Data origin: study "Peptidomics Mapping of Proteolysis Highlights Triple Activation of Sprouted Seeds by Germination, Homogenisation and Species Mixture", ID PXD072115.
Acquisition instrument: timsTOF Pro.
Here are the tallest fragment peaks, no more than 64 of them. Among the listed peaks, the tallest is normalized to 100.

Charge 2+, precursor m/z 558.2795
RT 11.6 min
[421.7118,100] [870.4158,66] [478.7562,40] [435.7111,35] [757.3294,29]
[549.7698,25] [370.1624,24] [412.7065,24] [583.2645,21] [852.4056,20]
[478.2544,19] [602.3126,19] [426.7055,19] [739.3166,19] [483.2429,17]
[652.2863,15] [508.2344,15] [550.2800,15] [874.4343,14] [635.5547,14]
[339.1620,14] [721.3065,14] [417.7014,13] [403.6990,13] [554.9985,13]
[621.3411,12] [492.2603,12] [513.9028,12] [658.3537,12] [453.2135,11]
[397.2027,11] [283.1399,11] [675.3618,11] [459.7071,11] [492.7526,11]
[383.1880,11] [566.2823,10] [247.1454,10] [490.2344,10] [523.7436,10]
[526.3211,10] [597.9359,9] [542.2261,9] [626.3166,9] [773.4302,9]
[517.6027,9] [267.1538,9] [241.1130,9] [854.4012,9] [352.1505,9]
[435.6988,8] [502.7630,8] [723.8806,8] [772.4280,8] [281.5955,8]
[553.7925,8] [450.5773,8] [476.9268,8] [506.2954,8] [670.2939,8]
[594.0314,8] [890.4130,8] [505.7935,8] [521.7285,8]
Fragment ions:
  870.4158 b8
  435.7111 b8++
  757.3294 b7
  549.7698 precursor-NH3++
  370.1624 b7-H2O++
  583.2645 b5
  852.4056 b8-H2O
  426.7055 b8-H2O++
  739.3166 b7-H2O
  483.2429 b9-H2O++
  652.2863 b6-H2O
  508.2344 b4-H2O
  397.2027 b3
  241.1130 a2
  670.2939 b6
Interpretation: HMKEGSSIIN [firm, 99%]
Chemical formula: C46H78N14O16S
Calculated monoisotopic mass: 1114.5441 Da
Error: +0.3 ppm
Share of listed intensity explained: 34%
Bonds covered: 5 of 9
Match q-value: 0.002
Neutral mass: 1114.544 Da
Cleavage: one end was not made by the enzyme